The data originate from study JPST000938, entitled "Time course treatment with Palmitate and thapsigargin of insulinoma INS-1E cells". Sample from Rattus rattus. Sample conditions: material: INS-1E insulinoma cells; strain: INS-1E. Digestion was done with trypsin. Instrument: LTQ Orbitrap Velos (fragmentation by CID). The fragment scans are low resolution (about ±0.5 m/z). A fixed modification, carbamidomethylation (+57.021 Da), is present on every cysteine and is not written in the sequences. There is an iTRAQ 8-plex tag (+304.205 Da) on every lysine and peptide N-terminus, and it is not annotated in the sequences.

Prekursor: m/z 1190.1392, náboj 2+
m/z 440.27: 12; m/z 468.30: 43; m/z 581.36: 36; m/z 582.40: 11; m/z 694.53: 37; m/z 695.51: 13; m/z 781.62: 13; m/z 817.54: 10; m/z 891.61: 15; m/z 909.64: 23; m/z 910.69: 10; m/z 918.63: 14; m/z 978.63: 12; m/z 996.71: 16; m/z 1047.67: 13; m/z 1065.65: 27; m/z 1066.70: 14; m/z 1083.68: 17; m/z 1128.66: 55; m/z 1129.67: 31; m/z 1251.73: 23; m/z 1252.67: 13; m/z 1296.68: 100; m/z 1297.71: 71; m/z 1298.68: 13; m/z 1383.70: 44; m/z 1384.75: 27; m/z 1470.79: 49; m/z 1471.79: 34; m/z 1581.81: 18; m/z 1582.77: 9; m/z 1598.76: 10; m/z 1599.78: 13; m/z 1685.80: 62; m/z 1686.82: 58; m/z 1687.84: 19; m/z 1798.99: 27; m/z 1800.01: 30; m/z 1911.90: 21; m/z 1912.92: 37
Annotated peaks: 817.54 (y7) | 918.63 (y8) | 1128.66 (y10) | 1296.68 (y12) | 1383.70 (y13) | 1470.79 (y14) | 1598.76 (y15) | 1685.80 (y16) | 1798.99 (y17) | 1911.90 (y18) | 468.30 (b1) | 581.36 (b2) | 694.53 (b3) | 781.62 (b4) | 909.64 (b5) | 996.71 (b6) | 1083.68 (b7) | 1251.73 (b9) | 1581.81 (y15-NH3) | 891.61 (b5-H2O) | 978.63 (b6-H2O) | 1065.65 (b7-H2O) | 440.27 (a1) | 582.40 (b2 M+1) | 695.51 (b3 M+1) | 910.69 (b5 M+1) | 1129.67 (y10 M+1) | 1252.67 (b9 M+1) | 1297.71 (y12 M+1) | 1384.75 (y13 M+1) | 1471.79 (y14 M+1) | 1582.77 (y15-NH3 M+1) | 1686.82 (y16 M+1) | 1800.01 (y17 M+1)
Sequence: YLLSQSSPAPLTAAEEELR
Conf.: 99%
Elemental formula: C98[13C]7H171N26[15N]O35
Monoisotopic mass: 2378.2636 Da
Precursor mass error: +0.1 ppm
Explained intensity: 90%
Backbone bonds with an ion: 10 of 18
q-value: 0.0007
Protein: Twinfilin-1 (Twf1, Q5RJR2)
Position in protein: 137-155